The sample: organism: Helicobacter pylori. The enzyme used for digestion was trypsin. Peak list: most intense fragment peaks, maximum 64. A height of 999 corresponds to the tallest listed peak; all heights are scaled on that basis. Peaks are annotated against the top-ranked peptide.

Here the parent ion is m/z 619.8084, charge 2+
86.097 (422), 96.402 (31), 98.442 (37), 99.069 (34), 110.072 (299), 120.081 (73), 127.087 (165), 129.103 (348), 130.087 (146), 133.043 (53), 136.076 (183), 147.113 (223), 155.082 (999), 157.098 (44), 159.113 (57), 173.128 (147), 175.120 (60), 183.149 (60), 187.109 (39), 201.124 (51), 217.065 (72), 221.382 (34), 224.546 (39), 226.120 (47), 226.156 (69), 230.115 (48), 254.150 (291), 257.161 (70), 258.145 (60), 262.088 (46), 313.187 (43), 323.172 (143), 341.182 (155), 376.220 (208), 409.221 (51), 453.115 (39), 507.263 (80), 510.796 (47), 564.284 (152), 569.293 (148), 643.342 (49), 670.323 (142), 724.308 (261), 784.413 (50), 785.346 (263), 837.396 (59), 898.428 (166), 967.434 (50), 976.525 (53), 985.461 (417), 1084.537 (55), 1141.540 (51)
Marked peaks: L/I immonium at 86.097, a2 at 127.087, y1-H2O at 129.103, y1-NH3 at 130.087, Y immonium at 136.076, y1 at 147.113, b2 at 155.082, int. GV at 157.098, int. VS-CO at 159.113, int. SI-CO at 173.128, int. VS at 187.109, int. SI at 201.124, a3 at 226.156, int. TQ at 230.115, b3 at 254.150, y2-H2O at 257.161, y2-NH3 at 258.145, a4 at 313.187, b4-H2O at 323.172, b4 at 341.182, y3 at 376.220, y4 at 507.263, b6 at 569.293, y5 at 670.323, y6 at 785.346, y7 at 898.428, y8 at 985.461, y9 at 1084.537
Peptide candidates:
1. PGVSIDYMTQK, 0.99
PTMs: none
Formula: C54H87N13O18S
Mass error: +0.8 ppm
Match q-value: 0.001
Residues whose order the peaks leave open: P1-G2, T9-Q10